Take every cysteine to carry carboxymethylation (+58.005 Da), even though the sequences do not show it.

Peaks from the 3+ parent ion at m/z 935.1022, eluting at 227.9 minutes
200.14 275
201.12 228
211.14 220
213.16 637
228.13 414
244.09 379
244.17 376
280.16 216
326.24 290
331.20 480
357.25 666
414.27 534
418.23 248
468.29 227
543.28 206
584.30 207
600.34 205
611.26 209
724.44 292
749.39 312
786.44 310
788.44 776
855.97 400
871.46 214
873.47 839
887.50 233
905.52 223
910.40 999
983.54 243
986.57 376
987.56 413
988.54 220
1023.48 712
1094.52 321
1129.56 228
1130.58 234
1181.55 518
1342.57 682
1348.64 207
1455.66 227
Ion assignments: 244.17 -> y2; 331.20 -> y3; 418.23 -> y4; 749.39 -> y7; 910.40 -> y8; 1023.48 -> y9; 1094.52 -> y10; 1181.55 -> y11; 1342.57 -> y12; 1455.66 -> y13; 213.16 -> b2; 326.24 -> b3; 1348.64 -> b12; 201.12 -> internal LS; 244.09 -> internal DQ
Candidate: VLIFTSPCSVDQLCSALCSMLSSPK (0.99)
Theoretical neutral mass: 2802.2836 Da; Mass error: +0.4 ppm; Share of listed intensity explained: 44%; Cleavages seen: 12 of 24; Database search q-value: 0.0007; Source protein: Tuberin (TSC2, U3EML3)
Looks chimeric with: VVGTEALIHAVLHLEQVLTTGGGWQDQVGGLM[Oxidation]PGIK (4+, m/z 935.75): 414.27 -> y4; 788.44 -> y8; 887.50 -> y9; 1130.58 -> y11

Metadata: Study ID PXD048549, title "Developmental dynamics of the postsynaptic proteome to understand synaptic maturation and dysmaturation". Organisms in this study: Callithrix jacchus and Mus musculus. The sample: health: normal; time: adult; extract: postsynaptic density fraction. Proteolysis: trypsin. Mass spectrometer Q Exactive HF-X, fragmentation HCD.